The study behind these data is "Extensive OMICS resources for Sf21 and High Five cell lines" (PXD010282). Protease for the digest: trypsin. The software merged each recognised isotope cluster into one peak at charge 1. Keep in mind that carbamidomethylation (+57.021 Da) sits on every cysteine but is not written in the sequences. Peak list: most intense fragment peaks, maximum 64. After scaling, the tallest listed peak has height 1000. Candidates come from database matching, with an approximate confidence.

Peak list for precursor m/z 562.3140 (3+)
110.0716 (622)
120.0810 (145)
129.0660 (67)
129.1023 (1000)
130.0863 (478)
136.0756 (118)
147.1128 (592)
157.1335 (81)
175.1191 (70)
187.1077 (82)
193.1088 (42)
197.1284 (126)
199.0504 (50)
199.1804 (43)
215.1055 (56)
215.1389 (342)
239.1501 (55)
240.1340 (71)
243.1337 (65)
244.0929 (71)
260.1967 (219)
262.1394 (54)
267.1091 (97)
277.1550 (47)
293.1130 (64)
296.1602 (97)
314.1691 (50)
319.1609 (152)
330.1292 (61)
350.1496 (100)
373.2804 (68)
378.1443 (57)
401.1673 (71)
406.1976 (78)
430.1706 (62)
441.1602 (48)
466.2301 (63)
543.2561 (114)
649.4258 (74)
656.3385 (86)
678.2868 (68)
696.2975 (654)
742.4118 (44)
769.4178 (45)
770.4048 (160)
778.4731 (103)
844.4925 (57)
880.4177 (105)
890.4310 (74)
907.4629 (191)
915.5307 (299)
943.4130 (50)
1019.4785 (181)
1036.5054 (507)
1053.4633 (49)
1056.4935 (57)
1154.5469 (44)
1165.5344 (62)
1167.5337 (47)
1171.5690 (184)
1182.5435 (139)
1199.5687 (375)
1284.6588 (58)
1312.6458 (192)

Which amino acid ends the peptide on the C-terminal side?
Lysine, written K.

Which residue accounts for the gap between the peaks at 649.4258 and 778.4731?
Gap 129.0473: glutamate (E), residue mass 129.0426.

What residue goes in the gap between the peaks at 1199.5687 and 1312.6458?
A residue mass of 113.0841, that of leucine or isoleucine (L/I), matches the observed gap of 113.0771.

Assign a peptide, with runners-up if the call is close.
KQDVDAIHEYLLLK, 0.99

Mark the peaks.
147.11 is y(1), 260.20 is y(2), 373.28 is y(3), 649.43 is y(5), 778.47 is y(6), 915.53 is y(7), 770.40 is b(7), 907.46 is b(8), 1036.51 is b(9), 1199.57 is b(10), 1312.65 is b(11), 129.10 is y(1)-H2O, 130.09 is y(1)-NH3, 239.15 is b(2)-H2O, 240.13 is b(2)-NH3, 120.08 is b(2)-H2O 2+, 890.43 is b(8)-NH3, 1019.48 is b(9)-NH3, 1182.54 is b(10)-NH3, 742.41 is a(7), 1171.57 is a(10), 1284.66 is a(11), 244.09 is int(QD), 267.11 is int(HE), 277.16 is int(YL), 293.11 is int(EY), 330.13 is int(DVD), 401.17 is int(DVDA), 406.20 is int(EYL), 430.17 is int(HEY), 543.26 is int(IHEY), 110.07 is immonium H, 136.08 is immonium Y

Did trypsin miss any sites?
Yes, 1: after K1.

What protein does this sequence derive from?
RNA helicase (SFRICE_003914, A0A2H1V5W2, Spodoptera frugiperda), residues 442 to 455; it is shared, with other genes numbering 2.

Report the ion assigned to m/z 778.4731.
m/z 778.4731 is assigned as y(6), that is, the last 6 residues (EYLLLK), charge 1+.